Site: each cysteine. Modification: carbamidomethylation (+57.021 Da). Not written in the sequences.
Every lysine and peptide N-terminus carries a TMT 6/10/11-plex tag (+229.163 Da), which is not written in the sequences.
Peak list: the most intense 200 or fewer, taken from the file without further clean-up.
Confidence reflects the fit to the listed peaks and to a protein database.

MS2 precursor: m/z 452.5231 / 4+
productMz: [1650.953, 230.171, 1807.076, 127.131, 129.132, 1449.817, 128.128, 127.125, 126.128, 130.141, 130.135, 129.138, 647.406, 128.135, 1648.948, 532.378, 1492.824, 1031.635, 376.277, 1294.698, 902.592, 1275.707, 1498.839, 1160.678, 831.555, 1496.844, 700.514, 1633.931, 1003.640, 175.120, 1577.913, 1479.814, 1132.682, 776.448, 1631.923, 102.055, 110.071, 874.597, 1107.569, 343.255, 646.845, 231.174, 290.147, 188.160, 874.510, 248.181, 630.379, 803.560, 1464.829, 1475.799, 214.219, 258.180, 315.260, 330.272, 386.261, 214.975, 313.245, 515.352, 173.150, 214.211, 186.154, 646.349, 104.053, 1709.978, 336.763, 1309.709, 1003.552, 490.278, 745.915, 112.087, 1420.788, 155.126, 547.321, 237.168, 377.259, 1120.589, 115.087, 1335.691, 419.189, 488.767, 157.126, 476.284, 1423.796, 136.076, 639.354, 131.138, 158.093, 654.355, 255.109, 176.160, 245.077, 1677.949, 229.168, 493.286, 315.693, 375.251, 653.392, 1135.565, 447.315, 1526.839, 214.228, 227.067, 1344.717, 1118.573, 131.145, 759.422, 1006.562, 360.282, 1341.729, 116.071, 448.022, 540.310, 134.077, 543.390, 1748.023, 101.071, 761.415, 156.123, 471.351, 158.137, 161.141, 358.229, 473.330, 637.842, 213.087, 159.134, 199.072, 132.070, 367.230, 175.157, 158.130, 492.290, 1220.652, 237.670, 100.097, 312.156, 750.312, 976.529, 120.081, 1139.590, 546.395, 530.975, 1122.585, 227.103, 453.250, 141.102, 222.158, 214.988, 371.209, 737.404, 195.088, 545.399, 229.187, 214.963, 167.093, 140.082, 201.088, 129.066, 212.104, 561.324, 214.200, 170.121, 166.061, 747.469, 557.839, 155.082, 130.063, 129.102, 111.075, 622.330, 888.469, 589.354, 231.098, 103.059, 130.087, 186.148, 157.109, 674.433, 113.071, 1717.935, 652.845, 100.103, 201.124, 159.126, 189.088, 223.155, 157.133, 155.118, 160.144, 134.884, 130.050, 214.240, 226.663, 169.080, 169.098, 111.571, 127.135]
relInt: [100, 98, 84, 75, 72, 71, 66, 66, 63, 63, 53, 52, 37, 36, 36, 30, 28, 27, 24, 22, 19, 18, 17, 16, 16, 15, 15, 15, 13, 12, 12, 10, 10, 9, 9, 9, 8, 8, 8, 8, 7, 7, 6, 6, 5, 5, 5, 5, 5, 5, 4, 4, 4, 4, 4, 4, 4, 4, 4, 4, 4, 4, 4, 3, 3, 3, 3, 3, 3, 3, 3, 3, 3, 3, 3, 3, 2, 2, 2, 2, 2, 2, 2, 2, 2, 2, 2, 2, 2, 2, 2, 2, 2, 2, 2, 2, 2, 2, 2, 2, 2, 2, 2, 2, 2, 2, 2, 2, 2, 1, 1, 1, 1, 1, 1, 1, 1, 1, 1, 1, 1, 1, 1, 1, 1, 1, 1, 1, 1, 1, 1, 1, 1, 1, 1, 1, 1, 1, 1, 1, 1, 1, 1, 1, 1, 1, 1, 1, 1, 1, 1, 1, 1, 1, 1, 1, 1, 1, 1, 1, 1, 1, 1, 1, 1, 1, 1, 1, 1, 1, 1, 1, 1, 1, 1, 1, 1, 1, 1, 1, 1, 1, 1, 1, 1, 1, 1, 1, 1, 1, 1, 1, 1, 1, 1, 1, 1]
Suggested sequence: LKMAEEDRK
Reliability: 0.99
Modifications: only the fixed ones | Chemical formula: C70[13C]12H142N17[15N]3O22S | Theoretical neutral mass: 1806.0642 Da | Matched intensity: 64% | Source protein: Pre-mRNA-splicing factor ATP-dependent RNA helicase DHX16 (DHX16, O60231) | Species: Homo sapiens | Observed mass: 1806.063 Da | Residues the ladder does not order: none
Fragment ions: 376.277 = y1, 532.378 = y2, 647.406 = y3, 776.448 = y4, 976.529 = y6, 488.767 = y6²⁺, 1107.569 = y7, 1464.829 = y8, 343.255 = b1, 700.514 = b2, 831.555 = b3, 902.592 = b4, 1031.635 = b5, 1160.678 = b6, 1275.707 = b7, 515.352 = y2-NH3, 258.180 = y2-NH3²⁺, 630.379 = y3-NH3, 315.693 = y3-NH3²⁺, 759.422 = y4-NH3, 888.469 = y5-NH3, 315.260 = a1, 803.560 = a3, 874.597 = a4, 1003.640 = a5, 1132.682 = a6, 448.022 = precursor-H2O⁴⁺, 1807.076 = precursor, 102.055 = imm E, 104.053 = imm M, 112.087 = imm R-NH3, 230.171 = tag ion, 126.128 = reporter ion, 127.125 = reporter ion, 127.131 = reporter ion, 127.135 = reporter ion, 128.128 = reporter ion, 128.135 = reporter ion, 129.132 = reporter ion, 129.138 = reporter ion, 130.135 = reporter ion, 130.141 = reporter ion, 131.138 = reporter ion, 131.145 = reporter ion, 103.059 = imm E+i, 231.174 = tag ion+i

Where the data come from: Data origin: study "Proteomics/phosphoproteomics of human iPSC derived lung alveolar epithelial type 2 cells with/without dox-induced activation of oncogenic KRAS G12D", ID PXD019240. The sample was sourced from Homo sapiens. Sample details: strain: iPSC line with NKX2-1 GFP and SFTPC tdTomato reporters; material: iPSC-derived alveolar epithelial type 2 cells; genotype: doxycycline-inducible KRAS G12D in AAVS1; extract: whole proteome; tmt mix: doxycycline vs vehicle. The peptides result from digestion with trypsin. For these measurements the instrument was Q Exactive HF-X. Fragments with a clear isotope pattern were recalculated as singly charged ions.